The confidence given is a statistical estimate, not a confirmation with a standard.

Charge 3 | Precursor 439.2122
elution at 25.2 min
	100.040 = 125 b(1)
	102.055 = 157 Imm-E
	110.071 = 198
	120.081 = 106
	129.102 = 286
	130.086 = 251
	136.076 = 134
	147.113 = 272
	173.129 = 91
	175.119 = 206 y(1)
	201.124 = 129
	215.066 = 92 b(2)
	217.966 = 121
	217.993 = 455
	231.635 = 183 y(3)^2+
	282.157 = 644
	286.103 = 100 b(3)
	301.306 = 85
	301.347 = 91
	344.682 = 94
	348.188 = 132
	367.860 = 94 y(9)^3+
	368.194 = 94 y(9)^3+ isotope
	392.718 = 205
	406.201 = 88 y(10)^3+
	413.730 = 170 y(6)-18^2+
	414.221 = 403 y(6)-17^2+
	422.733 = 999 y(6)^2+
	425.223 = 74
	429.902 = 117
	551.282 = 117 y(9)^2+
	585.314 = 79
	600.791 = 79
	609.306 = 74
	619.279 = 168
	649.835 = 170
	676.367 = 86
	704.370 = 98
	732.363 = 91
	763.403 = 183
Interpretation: (ac)-GDAADPREMRR (good)
Molecular formula: C51H86N20O19S | Intensity explained: 39% | Backbone bonds with an ion: 6 of 10 | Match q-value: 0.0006 | Protein: Calmodulin-regulated spectrin-associated protein 2 (Camsap2, Q8C1B1) | Protein positions: 2-12 | Species: Mus musculus | Neutral mass: 1314.615 Da | Order not fixed by the main ion series: A4-D5, P6-E8, M9-R10

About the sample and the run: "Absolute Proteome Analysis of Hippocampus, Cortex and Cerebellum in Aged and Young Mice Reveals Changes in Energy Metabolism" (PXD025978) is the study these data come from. This one is from Mus musculus. The sample: strain: C57BL/10J; extract: SDS lysate, MED FASP LysC and trypsin digest. Cleavage enzyme: trypsin. Acquisition: HCD on Q Exactive HF.